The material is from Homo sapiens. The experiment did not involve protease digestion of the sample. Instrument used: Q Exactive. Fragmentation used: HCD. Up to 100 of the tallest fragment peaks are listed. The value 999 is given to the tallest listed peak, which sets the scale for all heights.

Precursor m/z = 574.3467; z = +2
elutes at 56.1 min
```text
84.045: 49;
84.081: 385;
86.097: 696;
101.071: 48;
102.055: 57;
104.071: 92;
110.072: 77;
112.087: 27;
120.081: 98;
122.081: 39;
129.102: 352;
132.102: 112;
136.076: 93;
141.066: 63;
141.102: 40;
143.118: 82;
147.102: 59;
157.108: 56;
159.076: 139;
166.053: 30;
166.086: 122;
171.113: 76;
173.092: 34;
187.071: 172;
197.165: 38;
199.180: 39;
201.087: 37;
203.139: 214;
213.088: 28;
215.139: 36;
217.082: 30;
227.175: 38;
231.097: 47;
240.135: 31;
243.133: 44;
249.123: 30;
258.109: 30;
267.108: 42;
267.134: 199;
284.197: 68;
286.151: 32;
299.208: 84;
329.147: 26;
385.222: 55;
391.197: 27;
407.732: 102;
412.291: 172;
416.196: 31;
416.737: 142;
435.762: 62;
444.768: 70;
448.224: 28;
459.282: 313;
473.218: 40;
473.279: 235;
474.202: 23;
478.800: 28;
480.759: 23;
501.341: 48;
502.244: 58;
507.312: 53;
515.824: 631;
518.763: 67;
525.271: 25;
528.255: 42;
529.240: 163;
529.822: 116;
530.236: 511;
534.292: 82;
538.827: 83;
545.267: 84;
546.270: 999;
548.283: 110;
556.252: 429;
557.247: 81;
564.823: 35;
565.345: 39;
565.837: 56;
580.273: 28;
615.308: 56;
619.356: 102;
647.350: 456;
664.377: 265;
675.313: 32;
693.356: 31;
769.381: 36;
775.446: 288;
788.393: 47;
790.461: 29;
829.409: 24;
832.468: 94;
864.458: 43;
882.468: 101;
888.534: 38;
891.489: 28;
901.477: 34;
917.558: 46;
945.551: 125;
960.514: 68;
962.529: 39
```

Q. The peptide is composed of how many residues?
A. 10 amino acid residues.

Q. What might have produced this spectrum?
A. REVYVKGLLA
Certainty: 0.99

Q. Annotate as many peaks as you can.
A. 84.045 -> imm(E-18), 84.081 -> imm(K-17), 86.097 -> imm(L/I), 102.055 -> imm(E), 112.087 -> imm(R-17), 136.076 -> imm(Y), 203.139 -> y2, 284.197 -> int. GLL, 286.151 -> b2, 299.208 -> int. KGL, 385.222 -> b3, 407.732 -> b7-18^2+, 412.291 -> int. KGLL, 416.737 -> b7^2+, 473.279 -> b8^2+, 501.341 -> y5, 529.822 -> b9^2+, 548.283 -> b4, 565.345 -> precursor-18^2+, 565.837 -> precursor-17^2+, 619.356 -> a5, 647.350 -> b5, 775.446 -> b6, 832.468 -> b7, 917.558 -> a8, 945.551 -> b8

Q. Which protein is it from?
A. Centrosomal protein of 55 kDa (CEP55, Q53EZ4), residues 191 to 200.

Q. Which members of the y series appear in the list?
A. y2 and y5.

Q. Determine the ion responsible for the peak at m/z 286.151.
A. m/z 286.151, ion b2, the first 2 residues (RE), charge 1+.